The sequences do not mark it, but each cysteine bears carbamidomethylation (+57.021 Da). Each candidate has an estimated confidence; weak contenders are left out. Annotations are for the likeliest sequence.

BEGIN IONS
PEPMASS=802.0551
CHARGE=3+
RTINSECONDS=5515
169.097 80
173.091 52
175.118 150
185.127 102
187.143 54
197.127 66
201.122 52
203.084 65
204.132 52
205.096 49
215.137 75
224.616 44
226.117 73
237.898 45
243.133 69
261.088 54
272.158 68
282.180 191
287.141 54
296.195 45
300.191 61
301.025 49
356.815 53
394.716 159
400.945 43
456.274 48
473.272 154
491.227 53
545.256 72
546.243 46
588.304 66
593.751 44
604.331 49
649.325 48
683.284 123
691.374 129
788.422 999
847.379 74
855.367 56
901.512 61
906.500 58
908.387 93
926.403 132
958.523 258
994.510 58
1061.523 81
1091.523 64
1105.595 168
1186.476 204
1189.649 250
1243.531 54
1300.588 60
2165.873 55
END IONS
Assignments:
175.12 → y1
604.33 → y5
691.37 → y6
788.42 → y7
394.72 → y7++
901.51 → y8
958.52 → y9
1105.60 → y10
683.28 → b6
855.37 → b8
926.40 → b9
1186.48 → b11
593.75 → b11++
908.39 → b9-H2O
173.09 → int. AT
187.14 → int. IT-CO
197.13 → int. IT-H2O
203.08 → int. MA
205.10 → int. FG
215.14 → int. IT
243.13 → int. EI
261.09 → int. ME
Top candidate: GEDIHMATAMEIFGLPSSQITR [99%]
Chemical formula: C103H166N28O34S2; Monoisotopic mass: 2403.1563 Da; Cleavages seen: 11 of 21; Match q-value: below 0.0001; Protein's organism: Nitrospira moscoviensis; Observed mass: 2403.143 Da; Residues whose order the peaks leave open: G1-M6, A7-T8, M10-E11, S18-T21

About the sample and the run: The biological source of the sample is Nitrospira moscoviensis. Conditions of this sample: run type: fraction series; strain: M-1; genome: NZ_CP011801.1; material: cells; medium: NOB mineral salts medium with nitrite; setting: membrane bioreactor, steady state; extract: soluble protein fraction, high pH reversed-phase fractionated; fraction: high pH fraction 8. The protease here was trypsin. The instrument in this experiment was Q Exactive.